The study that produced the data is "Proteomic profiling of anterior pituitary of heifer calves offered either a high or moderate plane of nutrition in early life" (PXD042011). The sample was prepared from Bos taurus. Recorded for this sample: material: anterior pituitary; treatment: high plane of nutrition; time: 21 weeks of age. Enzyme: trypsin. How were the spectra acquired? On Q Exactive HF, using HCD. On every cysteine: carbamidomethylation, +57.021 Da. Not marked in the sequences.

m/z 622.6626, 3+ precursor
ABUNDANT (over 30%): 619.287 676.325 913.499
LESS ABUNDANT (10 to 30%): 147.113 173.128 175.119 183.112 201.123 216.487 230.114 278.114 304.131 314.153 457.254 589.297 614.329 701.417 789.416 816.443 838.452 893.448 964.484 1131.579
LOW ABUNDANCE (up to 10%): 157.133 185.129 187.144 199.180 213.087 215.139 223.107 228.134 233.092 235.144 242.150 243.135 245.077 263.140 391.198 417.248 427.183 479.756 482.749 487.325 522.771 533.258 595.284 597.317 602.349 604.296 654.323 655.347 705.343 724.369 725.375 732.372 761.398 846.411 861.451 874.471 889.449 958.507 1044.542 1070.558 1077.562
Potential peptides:
1. ERNPPLADALLSGDLER | very likely
Modifications: none
Formula: C79H132N24O28
Bonds covered: 7 of 16
From protein: DNA damage inducible 1 homolog 2 (DDI2, G3MYQ6)
Residues: 154-170
Taxon: Bos taurus
Order taken from the database: E1-D8, G13-D14, L15-E16
Fragment assignments:
y6: 676.325
y1: 175.119
y7: 789.416
y5: 589.297
b9: 964.484
b8: 893.448
b7-NH3: 761.398
b10: 1077.562
b14++: 725.375
b9++: 482.749
y3: 417.248
y10-H2O: 1070.558